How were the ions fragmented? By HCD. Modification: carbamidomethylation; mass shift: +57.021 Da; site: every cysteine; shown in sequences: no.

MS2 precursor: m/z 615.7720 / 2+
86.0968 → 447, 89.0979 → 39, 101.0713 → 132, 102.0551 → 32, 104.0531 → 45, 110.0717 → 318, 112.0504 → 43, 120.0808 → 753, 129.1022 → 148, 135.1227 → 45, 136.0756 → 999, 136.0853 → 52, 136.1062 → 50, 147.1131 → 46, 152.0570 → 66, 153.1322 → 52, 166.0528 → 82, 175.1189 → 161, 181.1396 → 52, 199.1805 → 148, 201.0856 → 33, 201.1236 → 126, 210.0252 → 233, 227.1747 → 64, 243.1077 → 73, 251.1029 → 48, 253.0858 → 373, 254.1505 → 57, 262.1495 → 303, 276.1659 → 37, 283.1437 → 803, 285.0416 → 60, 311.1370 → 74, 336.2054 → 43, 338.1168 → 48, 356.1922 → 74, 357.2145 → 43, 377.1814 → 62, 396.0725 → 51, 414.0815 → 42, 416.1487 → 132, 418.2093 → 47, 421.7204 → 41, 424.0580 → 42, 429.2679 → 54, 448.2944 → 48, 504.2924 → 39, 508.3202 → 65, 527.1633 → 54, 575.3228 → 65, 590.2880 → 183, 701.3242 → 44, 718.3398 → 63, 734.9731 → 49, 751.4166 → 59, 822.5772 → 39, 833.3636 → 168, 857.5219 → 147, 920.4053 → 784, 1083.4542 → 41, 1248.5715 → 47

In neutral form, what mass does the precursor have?
The calculation (m/z − 1.00728) × 2 returns 1229.529 Da.

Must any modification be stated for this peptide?
No, none.

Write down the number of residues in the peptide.
Length: 10 residues.

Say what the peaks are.
136.0756 (Y immonium) | 283.1437 (a2) | 920.4053 (y8) | 120.0808 (F immonium) | 262.1495 (y2) | 590.2880 (y5) | 833.3636 (y7) | 175.1189 (y1) | 101.0713 (Q immonium) | 311.1370 (b2) | 243.1077 (int. QN) | 718.3398 (y6) | 377.1814 (y3) | 251.1029 (int. YS) | 701.3242 (y6-NH3) | 1083.4542 (y9)

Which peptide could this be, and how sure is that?
1. FYSDQNVDSR - 0.99

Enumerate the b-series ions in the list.
b2.

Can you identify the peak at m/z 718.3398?
m/z 718.3398 corresponds to y6, i.e. the last 6 residues (QNVDSR), charge 1+.

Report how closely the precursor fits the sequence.
m/z calculated: 615.7729. Resulting error: -1.5 ppm.